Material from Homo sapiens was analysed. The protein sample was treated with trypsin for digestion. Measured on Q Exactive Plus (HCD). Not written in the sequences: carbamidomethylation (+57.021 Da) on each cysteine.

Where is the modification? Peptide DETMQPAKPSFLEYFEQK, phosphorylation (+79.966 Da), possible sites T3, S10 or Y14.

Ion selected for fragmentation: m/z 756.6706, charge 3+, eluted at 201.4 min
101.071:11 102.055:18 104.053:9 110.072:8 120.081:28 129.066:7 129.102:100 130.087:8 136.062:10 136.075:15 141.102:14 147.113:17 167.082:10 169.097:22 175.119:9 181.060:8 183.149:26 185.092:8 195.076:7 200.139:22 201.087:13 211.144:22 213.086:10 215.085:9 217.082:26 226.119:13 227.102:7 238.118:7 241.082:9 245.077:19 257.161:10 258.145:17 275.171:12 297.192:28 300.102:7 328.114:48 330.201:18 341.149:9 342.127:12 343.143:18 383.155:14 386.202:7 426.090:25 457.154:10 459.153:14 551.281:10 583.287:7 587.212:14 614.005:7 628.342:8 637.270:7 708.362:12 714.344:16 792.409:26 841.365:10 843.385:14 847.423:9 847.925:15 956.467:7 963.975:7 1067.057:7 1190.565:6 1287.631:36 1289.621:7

A fit to b3 at 426.090, y13^2+ at 792.409 and y10 at 1287.631 is obtained with T3 and not with S10. There is a fit between b3 at 426.090, y13^2+ at 792.409 and y10 at 1287.631 and T3, and none between b3 at 426.090, y13^2+ at 792.409 and y10 at 1287.631 and Y14. The modification lies on T3, hence DET[Phospho]MQPAKPSFLEYFEQK.

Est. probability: 0.99
Fragment matches: 101.071: immonium Q; 102.055: immonium E; 104.053: immonium M; 120.081: immonium F; 129.102: y1-18; 130.087: y1-17; 136.075: immonium Y; 141.102: PA-28 internal; 147.113: y1; 167.082: PS-18 internal; 169.097: PA internal; 185.092: PS internal; 200.139: AK internal; 217.082: a2; 226.119: QP internal; 245.077: b2; 257.161: y2-18; 258.145: y2-17; 275.171: y2; 297.192: PAK internal; 328.114: b3-98; 386.202: y3-18; 426.090: b3; 459.153: b4-98; 551.281: y4; 587.212: b5-98; 628.342: PAKPSF internal; 708.362: y11^2+; 714.344: y5; 792.409: y13^2+; 843.385: y6; 847.423: y14-18^2+; 847.925: y14-17^2+; 956.467: y7; 1190.565: y9; 1287.631: y10